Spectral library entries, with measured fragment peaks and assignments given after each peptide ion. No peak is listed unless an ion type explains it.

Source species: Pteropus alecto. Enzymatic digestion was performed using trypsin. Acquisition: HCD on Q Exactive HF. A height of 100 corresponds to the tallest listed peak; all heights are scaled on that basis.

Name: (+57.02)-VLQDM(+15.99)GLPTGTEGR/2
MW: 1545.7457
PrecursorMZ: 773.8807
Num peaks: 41
101.071 4 immonium Q
129.102 100 a1
158.092 2 y1-NH3
159.077 1 internal-TG
175.119 5 y1
205.064 1 internal-M(+15.99)G
232.141 13 y2
242.148 3 internal-LQ
242.186 81 a2
244.093 4 internal-QD
263.071 2 internal-DM(+15.99)
270.181 24 b2
320.091 3 internal-DM(+15.99)G
357.177 4 internal-LQD
359.179 1 y7++
361.183 3 y3
391.129 3 internal-QDM(+15.99)
398.239 7 b3
433.175 1 internal-DM(+15.99)GL
448.150 4 internal-QDM(+15.99)G
462.232 2 y4
513.266 7 b4
519.252 8 y5
620.300 3 y6
630.287 4 y12-H2O++
639.294 1 y12++
660.306 2 b5
699.341 5 y7-H2O
700.326 5 y7-NH3
717.353 89 y7
830.441 4 y8
887.458 16 y9
970.494 9 y10-CH4SO
1034.495 8 y10
1085.524 13 b10
1149.520 12 y11
1213.580 17 y12-CH4SO
1259.568 2 y12-H2O
1277.584 14 y12
1326.672 4 y13-CH4SO
1390.653 3 y13
Estimated confidence: 85%

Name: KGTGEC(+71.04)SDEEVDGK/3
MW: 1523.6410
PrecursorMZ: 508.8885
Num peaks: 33
102.055 51 immonium E
129.103 64 y1-H2O
130.087 16 y1-NH3
147.113 25 y1
169.097 5 b2-NH3
186.124 27 b2
187.108 6 y2-NH3
204.135 100 y2
287.171 7 b3
288.118 4 internal-TGE
301.151 14 y3-H2O
319.161 66 y3
344.191 11 b4
374.120 8 internal-DEE
400.221 4 y4-H2O
418.231 36 y4
445.240 5 a5
455.228 16 b5-H2O
456.214 5 b5-NH3
473.237 55 b5
529.263 13 y5-H2O
547.273 26 y5
629.273 5 b6-H2O
647.285 13 b6
658.306 14 y6-H2O
676.318 25 y6
716.304 4 b7-H2O
734.311 6 b7
773.328 5 y7-H2O
791.343 19 y7
849.343 17 b8
860.357 5 y8-H2O
878.377 10 y8
Estimated confidence: 90%